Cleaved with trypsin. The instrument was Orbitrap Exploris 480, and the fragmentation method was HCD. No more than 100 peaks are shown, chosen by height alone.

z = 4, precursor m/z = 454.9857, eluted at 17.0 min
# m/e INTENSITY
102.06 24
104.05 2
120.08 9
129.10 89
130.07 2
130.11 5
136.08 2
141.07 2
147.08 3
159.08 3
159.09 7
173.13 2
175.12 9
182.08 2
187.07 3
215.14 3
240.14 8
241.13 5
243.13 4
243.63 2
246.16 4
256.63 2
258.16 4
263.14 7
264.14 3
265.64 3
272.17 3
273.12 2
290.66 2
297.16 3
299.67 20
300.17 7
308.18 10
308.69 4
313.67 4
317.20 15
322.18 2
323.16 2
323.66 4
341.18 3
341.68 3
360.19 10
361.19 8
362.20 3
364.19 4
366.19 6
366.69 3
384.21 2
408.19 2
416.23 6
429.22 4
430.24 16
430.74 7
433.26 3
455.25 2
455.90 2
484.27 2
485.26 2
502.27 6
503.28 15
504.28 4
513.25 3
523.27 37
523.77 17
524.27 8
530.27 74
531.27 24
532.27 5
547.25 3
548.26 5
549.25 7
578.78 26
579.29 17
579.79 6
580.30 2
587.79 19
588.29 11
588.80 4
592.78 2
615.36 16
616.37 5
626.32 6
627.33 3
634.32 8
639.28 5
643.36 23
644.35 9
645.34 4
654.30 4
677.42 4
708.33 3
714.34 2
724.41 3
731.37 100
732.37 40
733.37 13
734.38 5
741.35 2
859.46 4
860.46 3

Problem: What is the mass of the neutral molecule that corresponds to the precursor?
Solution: By the relation M = (m/z − 1.00728) × 4, M is 1815.914 Da.

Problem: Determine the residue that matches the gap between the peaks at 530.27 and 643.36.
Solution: Between the peaks lies a gap of 113.09, matching leucine or isoleucine (L/I), for which the residue mass is 113.08.

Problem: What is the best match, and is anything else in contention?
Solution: TRTGNLEGEKPMWAAR
Confidence in the match: 99%
Competing matches: none

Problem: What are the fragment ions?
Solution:
y1: 175.12
y2: 246.16
y3: 317.20
y4: 503.28
y5: 634.32
y6: 731.37
y6^2: 366.19
y7: 859.46
y7^2: 430.24
y9^2: 523.27
y10^2: 587.79
b2: 258.16
b4: 416.23
b5: 530.27
b5^2: 265.64
b6: 643.36
b6^2: 322.18
y4-NH3^2: 243.63
y6-NH3: 714.34
y10-H2O^2: 578.78
b2-NH3: 241.13
b5-NH3: 513.25
b5-H2O^2: 256.63
b6-NH3^2: 313.67
a5: 502.27
a6: 615.36
internal TG-H2O: 141.07
internal TG: 159.08
internal EG: 187.07
internal TGN: 273.12
internal RTGN: 429.22
imm(E): 102.06
imm(M): 104.05
imm(W): 159.09
y6^2+i: 366.69
y7^2+i: 430.74
y4+i: 504.28
y9^2+i: 523.77
y9^2+2i: 524.27
b5+i: 531.27
b5+2i: 532.27
y10-H2O^2+i: 579.29
y10-H2O^2+2i: 579.79
y10^2+i: 588.29
y10^2+2i: 588.80
a6+i: 616.37
y6+i: 732.37
y6+2i: 733.37
y6+3i: 734.38
y7+i: 860.46

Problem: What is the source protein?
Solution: Thiamine thiazole synthase (thi4, A0A1M6K7G9, Desulfofundulus thermosubterraneus), residues 188 to 203.

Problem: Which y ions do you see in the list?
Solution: y1, y2, y3, y4, y5, y6, y7, y9 and y10.